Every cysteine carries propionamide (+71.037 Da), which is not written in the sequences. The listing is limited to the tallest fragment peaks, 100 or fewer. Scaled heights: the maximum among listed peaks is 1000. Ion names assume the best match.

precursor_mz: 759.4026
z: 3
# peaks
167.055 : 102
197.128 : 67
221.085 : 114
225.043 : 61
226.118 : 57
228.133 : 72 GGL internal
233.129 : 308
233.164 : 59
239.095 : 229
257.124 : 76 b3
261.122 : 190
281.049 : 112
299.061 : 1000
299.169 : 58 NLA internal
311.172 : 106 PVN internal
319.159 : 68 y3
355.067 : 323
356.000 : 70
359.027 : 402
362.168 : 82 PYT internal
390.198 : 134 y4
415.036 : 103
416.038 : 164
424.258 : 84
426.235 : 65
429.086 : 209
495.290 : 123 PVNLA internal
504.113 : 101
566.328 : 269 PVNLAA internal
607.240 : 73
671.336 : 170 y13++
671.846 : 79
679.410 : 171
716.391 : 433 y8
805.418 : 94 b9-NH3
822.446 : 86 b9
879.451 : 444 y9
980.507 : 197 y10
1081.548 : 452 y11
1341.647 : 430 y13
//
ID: GAQPVNLAAIPYTTYGGLVAGDK
Assignment confidence: good, 90%
Monoisotopic mass: 2275.1848 Da; Mass error: +0.5 ppm; Bond coverage: 9 of 22; Species: Flavobacterium johnsoniae; Residues whose order the peaks leave open: G1-Q3, P4-A9, P11-Y12, G16-V19, G21-K23

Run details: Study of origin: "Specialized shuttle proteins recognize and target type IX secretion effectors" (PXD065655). Organism(s): Flavobacterium johnsoniae. Experimental condition: strain: CJ1827 (streptomycin-resistant derivative of ATCC 17061); material: cell lysate; medium: Casitone Yeast Extract (CYE); extract: anti-GFP co-immunoprecipitation after DSSO cross-linking. The proteins were cleaved with trypsin. The measurements were made on Q Exactive Plus. Charge deconvolution was applied to those fragments whose charge was readable.